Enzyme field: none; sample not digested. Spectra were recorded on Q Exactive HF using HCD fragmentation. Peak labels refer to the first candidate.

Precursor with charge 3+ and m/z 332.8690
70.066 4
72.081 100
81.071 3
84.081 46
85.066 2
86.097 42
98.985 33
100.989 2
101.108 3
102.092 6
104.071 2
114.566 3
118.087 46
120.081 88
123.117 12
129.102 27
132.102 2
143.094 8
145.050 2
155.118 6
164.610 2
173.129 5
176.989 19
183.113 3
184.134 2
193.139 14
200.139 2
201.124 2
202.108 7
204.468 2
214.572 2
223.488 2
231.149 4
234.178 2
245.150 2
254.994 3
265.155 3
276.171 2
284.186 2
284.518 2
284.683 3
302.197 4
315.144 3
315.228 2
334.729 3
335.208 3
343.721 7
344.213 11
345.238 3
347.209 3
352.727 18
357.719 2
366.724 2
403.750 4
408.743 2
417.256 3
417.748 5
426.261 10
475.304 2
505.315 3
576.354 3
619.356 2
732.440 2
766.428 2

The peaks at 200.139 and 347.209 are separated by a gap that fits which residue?
Between the peaks lies a gap of 147.070, matching phenylalanine (F), for which the residue mass is 147.068.

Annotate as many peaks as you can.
[(118.087, "y1"), (265.155, "y2"), (200.139, "b2"), (347.209, "b3"), (475.304, "b4"), (619.356, "b6"), (732.440, "b7"), (366.724, "b7^2"), (183.113, "b2-NH3"), (357.719, "b7-H2O^2"), (101.108, "a1"), (173.129, "internal SI-CO"), (201.124, "internal SI"), (276.171, "internal FK"), (72.081, "immonium V"), (84.081, "immonium K-NH3"), (86.097, "immonium L/I"), (120.081, "immonium F")]

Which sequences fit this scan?
KAFKGSIFV
Conf.: high